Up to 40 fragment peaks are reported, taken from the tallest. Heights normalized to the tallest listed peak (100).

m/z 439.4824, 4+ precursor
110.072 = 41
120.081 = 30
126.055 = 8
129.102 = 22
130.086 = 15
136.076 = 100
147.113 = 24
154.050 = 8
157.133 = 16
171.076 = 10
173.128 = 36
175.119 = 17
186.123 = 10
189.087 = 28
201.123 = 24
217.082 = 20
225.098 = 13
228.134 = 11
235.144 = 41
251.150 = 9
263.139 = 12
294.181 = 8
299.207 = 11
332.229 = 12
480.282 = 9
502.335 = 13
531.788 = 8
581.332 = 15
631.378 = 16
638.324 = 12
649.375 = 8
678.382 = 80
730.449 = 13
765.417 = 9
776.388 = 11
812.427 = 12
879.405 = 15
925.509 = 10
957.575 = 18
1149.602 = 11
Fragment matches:
ion	m/z
imm. H	110.072
y1-H2O	129.102
y1-NH3	130.086
imm. Y	136.076
y1	147.113
a2	173.128
b2	201.123
y9 2+	531.788
y7	812.427
y8	925.509
y10	1149.602
Peptide: ISELYSHIDLNHSVK - good, 90%
Modified residues: none | Elemental formula: C78H123N21O25 | Calculated mass: 1753.8999 Da | Precursor mass error: +0.3 ppm | Intensity explained: 38% | Cleavages seen: 6 of 14 | Residues whose order the peaks leave open: I1-S2, E3-Y5, D9-V14

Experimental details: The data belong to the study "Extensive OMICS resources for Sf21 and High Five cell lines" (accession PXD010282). The study's record names Spodoptera frugiperda and Trichoplusia ni. Sample conditions: strain: Sf21; material: cells; extract: tryptic peptides, high pH reversed-phase prefractionated; method: MaxQuant Andromeda peak list, HCD FTMS. Protease used: trypsin. These are deconvoluted peaks, so an ion of higher charge, the precursor included, can appear at its 1+ m/z.